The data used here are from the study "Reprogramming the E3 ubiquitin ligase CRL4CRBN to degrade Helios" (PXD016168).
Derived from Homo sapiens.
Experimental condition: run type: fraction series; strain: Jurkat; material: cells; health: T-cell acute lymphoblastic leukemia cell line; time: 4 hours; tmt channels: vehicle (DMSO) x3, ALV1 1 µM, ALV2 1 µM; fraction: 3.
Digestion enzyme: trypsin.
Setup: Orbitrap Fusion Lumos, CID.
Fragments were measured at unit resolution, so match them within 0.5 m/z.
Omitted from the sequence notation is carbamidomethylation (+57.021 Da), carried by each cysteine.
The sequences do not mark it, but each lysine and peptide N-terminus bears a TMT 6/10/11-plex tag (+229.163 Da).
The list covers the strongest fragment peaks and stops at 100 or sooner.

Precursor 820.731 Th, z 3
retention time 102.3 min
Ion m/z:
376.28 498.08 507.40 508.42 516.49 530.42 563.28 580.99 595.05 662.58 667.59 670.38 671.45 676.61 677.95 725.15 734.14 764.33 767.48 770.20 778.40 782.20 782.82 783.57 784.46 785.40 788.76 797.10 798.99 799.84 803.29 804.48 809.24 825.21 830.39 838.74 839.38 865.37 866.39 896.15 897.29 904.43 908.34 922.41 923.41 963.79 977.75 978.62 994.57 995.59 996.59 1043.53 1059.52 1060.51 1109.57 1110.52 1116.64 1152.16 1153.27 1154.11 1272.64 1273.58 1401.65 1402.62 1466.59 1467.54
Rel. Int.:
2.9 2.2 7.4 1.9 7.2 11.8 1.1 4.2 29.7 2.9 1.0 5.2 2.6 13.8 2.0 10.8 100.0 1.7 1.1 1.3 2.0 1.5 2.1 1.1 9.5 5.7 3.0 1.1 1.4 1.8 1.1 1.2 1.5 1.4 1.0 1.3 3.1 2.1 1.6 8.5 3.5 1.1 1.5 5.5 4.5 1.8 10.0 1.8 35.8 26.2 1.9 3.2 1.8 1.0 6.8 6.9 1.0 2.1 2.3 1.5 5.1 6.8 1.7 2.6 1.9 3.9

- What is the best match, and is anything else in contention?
  AMMSQSGHEYDPINYMK 0.99

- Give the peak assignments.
  734.14 b11(2+), 994.57 y6, 595.05 b9(2+), 995.59 y6 M+1, 676.61 b10(2+), 530.42 b8(2+), 725.15 b11-H2O(2+) or b11-NH3(2+), 977.75 b15(2+), 784.46 y4, 896.15 b14(2+), 507.40 y2, 1109.57 y7, 785.40 y4 M+1, 922.41 b7, 670.38 y3, 1272.64 y8, 839.38 b13(2+), 376.28 y1, 671.45 y3 M+1, 865.37 b6, 782.82 b12(2+), 1466.59 b11, 508.42 y2 M+1, 1059.52 b8, 1401.65 y9, 1060.51 b8 M+1

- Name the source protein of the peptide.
  E3 ubiquitin-protein ligase RBBP6 (RBBP6, Q7Z6E9), residues 133 to 149.

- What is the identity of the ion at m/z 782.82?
  At m/z 782.82 the ion is b12(2+), which denotes the first 12 residues (AMMSQSGHEYDP), charge 2+.

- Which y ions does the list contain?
  y1, y2, y3, y4, y6, y7, y8 and y9.

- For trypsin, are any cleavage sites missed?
  Count: 0.